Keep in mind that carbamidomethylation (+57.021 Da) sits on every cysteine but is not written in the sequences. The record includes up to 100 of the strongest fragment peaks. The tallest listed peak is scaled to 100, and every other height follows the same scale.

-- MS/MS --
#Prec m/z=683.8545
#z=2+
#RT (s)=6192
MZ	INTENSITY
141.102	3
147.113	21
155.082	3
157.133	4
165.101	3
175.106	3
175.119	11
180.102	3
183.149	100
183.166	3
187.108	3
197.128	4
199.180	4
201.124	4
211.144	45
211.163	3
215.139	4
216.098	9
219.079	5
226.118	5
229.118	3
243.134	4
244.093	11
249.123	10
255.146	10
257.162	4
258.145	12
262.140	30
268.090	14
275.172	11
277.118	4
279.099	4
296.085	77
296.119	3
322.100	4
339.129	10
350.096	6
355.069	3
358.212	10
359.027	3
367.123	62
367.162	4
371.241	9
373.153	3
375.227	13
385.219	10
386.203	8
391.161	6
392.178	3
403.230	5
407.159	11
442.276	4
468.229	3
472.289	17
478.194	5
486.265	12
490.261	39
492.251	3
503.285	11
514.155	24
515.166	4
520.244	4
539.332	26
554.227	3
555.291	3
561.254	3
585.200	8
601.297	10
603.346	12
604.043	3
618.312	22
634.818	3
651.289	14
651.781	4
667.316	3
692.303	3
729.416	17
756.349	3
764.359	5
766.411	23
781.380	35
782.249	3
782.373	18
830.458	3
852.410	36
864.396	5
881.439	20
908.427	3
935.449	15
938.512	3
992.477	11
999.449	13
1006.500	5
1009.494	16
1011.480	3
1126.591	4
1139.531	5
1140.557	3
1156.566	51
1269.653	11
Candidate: PIFQDYLSQQK (prob. 99%)
Mods: none
Theoretical neutral mass: 1365.6929 Da
Explained intensity: 39%
Bond coverage: 10 of 10
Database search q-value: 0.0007
Protein match: Sigma factor sigB regulation protein rsbU (B9G79_07190, A0A1Z3N7H7)
Taxon: Bdellovibrio bacteriovorus
Neutral mass: 1365.694 Da
Peak annotations:
y1: 147.113
a2: 183.149
b2: 211.144
y2-H2O: 257.162
y2-NH3: 258.145
y2: 275.172
b3: 358.212
y3-H2O: 385.219
y3-NH3: 386.203
internal-FQD: 391.161
y3: 403.230
internal-QDY: 407.159
y4: 490.261
internal-QDYL: 520.244
internal-FQDY: 554.227
b5: 601.297
y5: 603.346
b6: 764.359
y6: 766.411
y7: 881.439
y8-NH3: 992.477
y8: 1009.494
y9-NH3: 1139.531
y9: 1156.566
y10: 1269.653

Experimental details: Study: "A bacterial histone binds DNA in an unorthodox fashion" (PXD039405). Conditions of this sample: organism: Bdellovibrio bacteriovorus; material: cells; extract: whole cell extract; method: Q Exactive, HCD, 120 min gradient. The peptides come from proteins digested with trypsin. These are HCD spectra.